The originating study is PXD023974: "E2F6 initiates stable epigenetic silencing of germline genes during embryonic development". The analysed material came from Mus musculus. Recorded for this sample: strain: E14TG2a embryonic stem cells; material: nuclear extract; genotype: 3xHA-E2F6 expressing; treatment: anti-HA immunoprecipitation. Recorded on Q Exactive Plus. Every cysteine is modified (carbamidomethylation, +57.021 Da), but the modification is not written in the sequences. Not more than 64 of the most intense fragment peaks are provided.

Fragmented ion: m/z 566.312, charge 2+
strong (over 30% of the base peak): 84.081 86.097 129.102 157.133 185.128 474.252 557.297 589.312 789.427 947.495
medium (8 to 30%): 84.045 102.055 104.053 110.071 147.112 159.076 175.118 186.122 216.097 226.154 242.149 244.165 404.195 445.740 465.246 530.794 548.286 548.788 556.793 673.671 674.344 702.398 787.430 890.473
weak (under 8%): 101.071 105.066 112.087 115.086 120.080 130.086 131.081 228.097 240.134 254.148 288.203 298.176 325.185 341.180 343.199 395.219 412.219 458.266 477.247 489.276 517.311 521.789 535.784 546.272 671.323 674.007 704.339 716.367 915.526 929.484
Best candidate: ALGTSIGKCPK (confidence 0.99)
Theoretical neutral mass: 1130.6118 Da | Matched intensity: 68% | Bond coverage: 9 of 10 | Organism: Mus musculus | Neutral mass: 1130.609 Da | Order not fixed by the main ion series: G7-K8
What each peak is:
- y(1)-H2O+, 129.102
- a(2)+, 157.133
- immonium L/I, 86.097
- y(9)+, 947.495
- immonium K-NH3, 84.081
- y(9)++, 474.252
- b(2)+, 185.128
- y(5)+, 589.312
- y(7)+, 789.427
- int GK, 186.122
- y(2)+, 244.165
- y(6)+, 702.398
- y(10)++, 530.794
- y(3)+, 404.195
- y(1)+, 147.112
- y(9)-H2O++, 465.246
- b(3)+, 242.149
- y(8)++, 445.740
- int GT, 159.076
- y(2)-H2O+, 226.154
- y(8)+, 890.473
- y(7)++, 395.219
- y(1)-NH3+, 130.086
- y(9)-H2O+, 929.484
- int GT-CO, 131.081
- y(10)-H2O++, 521.789
- b(4)+, 343.199
- b(5)-H2O+, 412.219
- b(4)-H2O+, 325.185